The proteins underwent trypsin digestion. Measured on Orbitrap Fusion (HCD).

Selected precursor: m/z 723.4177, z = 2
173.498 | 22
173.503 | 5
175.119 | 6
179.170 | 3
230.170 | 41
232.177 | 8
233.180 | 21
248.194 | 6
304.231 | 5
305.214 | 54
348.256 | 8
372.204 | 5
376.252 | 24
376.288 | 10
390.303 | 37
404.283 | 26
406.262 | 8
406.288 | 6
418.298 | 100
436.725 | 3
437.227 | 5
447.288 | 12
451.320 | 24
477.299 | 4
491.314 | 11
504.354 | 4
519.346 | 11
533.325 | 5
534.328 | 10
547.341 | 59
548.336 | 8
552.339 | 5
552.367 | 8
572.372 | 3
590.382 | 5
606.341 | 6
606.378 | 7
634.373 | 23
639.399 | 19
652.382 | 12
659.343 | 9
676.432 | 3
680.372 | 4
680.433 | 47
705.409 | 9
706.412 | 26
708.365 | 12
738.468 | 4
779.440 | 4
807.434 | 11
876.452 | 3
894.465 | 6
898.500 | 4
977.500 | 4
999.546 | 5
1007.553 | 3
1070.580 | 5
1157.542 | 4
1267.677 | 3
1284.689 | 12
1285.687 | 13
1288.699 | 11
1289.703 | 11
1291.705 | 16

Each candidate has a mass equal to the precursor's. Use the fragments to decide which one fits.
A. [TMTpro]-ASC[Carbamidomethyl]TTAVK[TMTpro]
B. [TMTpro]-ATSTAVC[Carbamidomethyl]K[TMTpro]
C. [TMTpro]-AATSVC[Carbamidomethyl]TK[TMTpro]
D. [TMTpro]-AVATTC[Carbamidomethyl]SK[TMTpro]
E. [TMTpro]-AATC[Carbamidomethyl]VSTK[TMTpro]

Option E.

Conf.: 99%
Fragment matches: 305.214 = tag ion | 376.252 = b1+ | 451.320 = y1+ | 639.399 = y3+ | 708.365 = b4+ | 447.288 = b2+ | 807.434 = b5+ | 552.367 = y2+ | 348.256 = a1+ | 548.336 = b3+ | 894.465 = b6+ | 999.546 = y6+ | 1070.580 = y7+ | 738.468 = y4+ | 898.500 = y5+ | 779.440 = a5+ | 680.372 = a4+ | 977.500 = b7-H2O+ | 876.452 = b6-H2O+